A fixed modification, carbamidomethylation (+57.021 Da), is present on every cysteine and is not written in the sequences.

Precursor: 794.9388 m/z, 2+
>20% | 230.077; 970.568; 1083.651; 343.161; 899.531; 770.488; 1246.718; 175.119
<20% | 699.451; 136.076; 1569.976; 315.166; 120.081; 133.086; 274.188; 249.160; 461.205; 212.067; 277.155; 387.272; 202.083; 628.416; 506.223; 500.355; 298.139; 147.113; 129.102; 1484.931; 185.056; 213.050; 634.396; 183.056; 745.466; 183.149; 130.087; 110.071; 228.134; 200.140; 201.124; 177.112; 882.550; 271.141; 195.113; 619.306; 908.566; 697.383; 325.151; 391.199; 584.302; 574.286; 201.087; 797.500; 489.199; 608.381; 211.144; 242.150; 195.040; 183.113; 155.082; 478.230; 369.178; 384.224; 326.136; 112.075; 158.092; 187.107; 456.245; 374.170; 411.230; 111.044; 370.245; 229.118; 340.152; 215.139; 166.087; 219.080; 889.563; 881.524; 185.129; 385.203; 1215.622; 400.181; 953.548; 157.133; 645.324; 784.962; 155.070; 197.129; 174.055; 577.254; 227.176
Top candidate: DNLYLAEAAQILVR (secure, 99%)
PTMs: none
Calculated mass: 1587.8621 Da
Matched intensity: 78%
Bonds covered: 12 of 13
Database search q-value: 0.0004
Observed mass: 1587.863 Da
Fragment assignments:
136.076 → immonium Y
157.133 → internal LA-CO
158.092 → y1-NH3
175.119 → y1
185.129 → internal LA
200.140 → internal NL-CO
201.087 → internal AE
202.083 → a2
212.067 → b2-H2O
213.050 → b2-NH3
227.176 → internal IL
228.134 → internal NL
230.077 → b2
242.150 → internal QI
249.160 → internal LY-CO
271.141 → internal AAQ
274.188 → y2
277.155 → internal LY
315.166 → a3
325.151 → b3-H2O
326.136 → b3-NH3
343.161 → b3
370.245 → y3-NH3
384.224 → internal AAQI
387.272 → y3
391.199 → internal NLY
400.181 → internal EAAQ
478.230 → a4
489.199 → b4-NH3
500.355 → y4
506.223 → b4
619.306 → b5
628.416 → y5
699.451 → y6
770.488 → y7
881.524 → y8-H2O
899.531 → y8
953.548 → y9-NH3
970.568 → y9
1083.651 → y10
1246.718 → y11

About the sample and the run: Species listed for the study: Spodoptera frugiperda and Trichoplusia ni. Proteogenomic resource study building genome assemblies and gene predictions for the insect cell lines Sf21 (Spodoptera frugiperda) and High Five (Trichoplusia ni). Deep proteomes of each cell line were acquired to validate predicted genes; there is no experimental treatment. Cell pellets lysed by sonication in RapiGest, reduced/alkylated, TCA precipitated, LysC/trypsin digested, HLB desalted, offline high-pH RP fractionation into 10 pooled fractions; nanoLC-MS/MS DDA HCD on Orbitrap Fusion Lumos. The sample: strain: Sf21; material: cells; extract: tryptic peptides, high pH reversed-phase prefractionated; method: MaxQuant Andromeda peak list, HCD FTMS. For digestion, trypsin was used. The peak lists were processed by MaxQuant, which moves fragments of known charge to their 1+ m/z.